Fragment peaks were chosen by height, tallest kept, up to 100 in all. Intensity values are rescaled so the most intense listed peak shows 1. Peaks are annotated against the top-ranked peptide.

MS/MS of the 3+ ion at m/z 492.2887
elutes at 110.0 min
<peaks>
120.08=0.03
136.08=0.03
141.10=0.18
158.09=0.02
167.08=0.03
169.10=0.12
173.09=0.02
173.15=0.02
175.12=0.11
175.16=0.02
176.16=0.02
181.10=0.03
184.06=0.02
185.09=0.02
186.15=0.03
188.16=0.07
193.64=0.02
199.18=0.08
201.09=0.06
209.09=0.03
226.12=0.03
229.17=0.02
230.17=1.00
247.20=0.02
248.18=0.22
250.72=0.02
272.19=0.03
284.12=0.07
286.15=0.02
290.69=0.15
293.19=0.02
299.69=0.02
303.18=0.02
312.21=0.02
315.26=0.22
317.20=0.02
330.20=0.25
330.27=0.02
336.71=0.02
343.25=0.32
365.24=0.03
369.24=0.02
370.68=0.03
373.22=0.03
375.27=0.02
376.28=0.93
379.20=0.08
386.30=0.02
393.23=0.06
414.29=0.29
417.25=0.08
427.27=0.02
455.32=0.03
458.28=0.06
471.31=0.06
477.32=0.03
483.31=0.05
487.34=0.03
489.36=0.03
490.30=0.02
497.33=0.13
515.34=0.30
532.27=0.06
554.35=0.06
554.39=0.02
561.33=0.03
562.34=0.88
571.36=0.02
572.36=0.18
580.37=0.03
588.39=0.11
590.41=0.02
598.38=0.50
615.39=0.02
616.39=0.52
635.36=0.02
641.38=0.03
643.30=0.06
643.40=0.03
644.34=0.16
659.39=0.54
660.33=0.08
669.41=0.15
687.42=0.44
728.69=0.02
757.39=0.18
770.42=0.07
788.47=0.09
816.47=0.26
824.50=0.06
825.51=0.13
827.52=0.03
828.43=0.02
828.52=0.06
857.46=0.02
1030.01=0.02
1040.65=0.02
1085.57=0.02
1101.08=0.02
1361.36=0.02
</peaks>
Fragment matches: 141.10 [int. PA-CO]; 169.10 [int. PA]; 173.09 [int. AT]; 201.09 [int. AE]; 230.17 [cleaved tag]; 284.12 [int. PAD]; 315.26 [a1]; 330.20 [y4++]; 343.25 [b1]; 376.28 [y1]; 386.30 [a2]; 414.29 [b2]; 487.34 [a3]; 497.33 [b3-H2O]; 515.34 [b3]; 562.34 [y3]; 588.39 [a4]; 598.38 [b4-H2O]; 616.39 [b4]; 641.38 [y4-H2O]; 659.39 [y4]; 669.41 [b5-H2O]; 687.42 [b5]; 770.42 [y5-H2O]; 788.47 [a6]; 816.47 [b6]
Hits: {"(tmt)-IATTAEPADK(tmt)": "firm"}
PTMs: a TMT 6/10/11-plex tag on the N-terminus and a TMT 6/10/11-plex tag on K10 | Monoisotopic mass: 1473.8445 Da | Precursor mass error: -0.1 ppm | From protein: Dystonin (DST, Q03001) | Protein positions: 5459-5468 | Taxon: Homo sapiens | Order not shown by the fragments: A8-D9

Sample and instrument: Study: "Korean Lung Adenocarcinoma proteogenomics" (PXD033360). Organism(s): Homo sapiens. The sample: material: lung tissue; clinical group: never-smoker lung adenocarcinoma without EGFR or ALK alteration; extract: tryptic peptides, high-pH reversed-phase fraction, global proteome; fraction: 13. Proteins were proteolysed with trypsin. Fragmentation: HCD; instrument: Q Exactive.